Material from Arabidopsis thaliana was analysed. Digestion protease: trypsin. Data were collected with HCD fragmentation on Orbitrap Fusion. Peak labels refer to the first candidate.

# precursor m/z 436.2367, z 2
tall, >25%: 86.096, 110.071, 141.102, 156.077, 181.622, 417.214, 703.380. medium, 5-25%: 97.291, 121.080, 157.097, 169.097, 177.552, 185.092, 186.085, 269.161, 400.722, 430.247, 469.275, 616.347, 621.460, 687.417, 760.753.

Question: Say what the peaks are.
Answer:
m/z 156.077: y1
m/z 141.102: a2
m/z 86.096: immonium L/I
m/z 110.071: immonium H
m/z 703.380: y6
m/z 616.347: y5
m/z 269.161: y2
m/z 400.722: y7 2+
m/z 157.097: int. PS-CO
m/z 469.275: y4
m/z 169.097: b2
m/z 185.092: int. PS

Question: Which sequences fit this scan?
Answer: APSFLSIH (confidence 0.99)

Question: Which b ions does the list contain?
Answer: b2.